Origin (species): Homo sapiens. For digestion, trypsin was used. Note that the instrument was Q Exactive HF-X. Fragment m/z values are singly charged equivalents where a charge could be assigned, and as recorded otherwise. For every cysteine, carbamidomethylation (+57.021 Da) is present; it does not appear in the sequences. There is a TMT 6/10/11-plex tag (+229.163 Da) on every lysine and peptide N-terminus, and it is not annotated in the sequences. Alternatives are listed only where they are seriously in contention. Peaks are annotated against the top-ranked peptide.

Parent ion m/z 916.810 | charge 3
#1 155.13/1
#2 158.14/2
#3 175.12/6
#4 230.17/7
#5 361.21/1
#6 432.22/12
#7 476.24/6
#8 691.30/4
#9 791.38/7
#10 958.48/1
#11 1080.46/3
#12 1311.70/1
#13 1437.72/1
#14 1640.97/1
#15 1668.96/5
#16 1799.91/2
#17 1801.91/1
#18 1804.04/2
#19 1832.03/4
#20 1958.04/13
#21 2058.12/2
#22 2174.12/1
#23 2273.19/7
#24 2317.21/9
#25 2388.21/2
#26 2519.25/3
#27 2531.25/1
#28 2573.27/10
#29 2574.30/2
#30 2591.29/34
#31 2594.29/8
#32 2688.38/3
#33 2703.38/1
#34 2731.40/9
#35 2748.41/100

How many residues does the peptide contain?
It contains 17 residues.

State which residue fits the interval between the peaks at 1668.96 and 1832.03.
A residue mass of 163.06, that of tyrosine (Y), matches the observed gap of 163.07.

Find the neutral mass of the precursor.
The calculation (m/z − 1.00728) × 3 returns 2747.408 Da.

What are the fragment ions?
y(1)+ +R	175.12
y(3)+ +QE	432.22
y(6)+ +GSD	691.30
y(9)+ +YPE	1080.46
y(10)+ +K	1437.72
y(12)+ +KY	1958.04
y(14)+ +TD	2174.12
y(15)+ +V	2273.19
y(16)+ +D	2388.21
b(1)+ +M	361.21
b(2)+ +D	476.24
b(5)+ +VTD	791.38
b(7)+ +KY	1311.70
b(8)+ +K	1668.96
b(9)+ +Y	1832.03
b(11)+ +PE	2058.12
b(14)+ +GSD	2317.21
b(16)+ +QE	2574.30
a(8)+	1640.97
a(9)+	1804.04
parent+	2748.41
tag ion	230.17

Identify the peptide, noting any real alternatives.
MDVTDKYKYPEGSDQER (99%)

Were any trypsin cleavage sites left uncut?
Yes; the enzyme missed 2, after K6 and K8.

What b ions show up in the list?
b1, b2, b5, b7, b8, b9, b11, b14 and b16.

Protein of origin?
Protein-glutamine gamma-glutamyltransferase E (TGM3, Q08188), residues 434 to 450.

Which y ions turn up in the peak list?
y1, y3, y6, y9, y10, y12, y14, y15 and y16.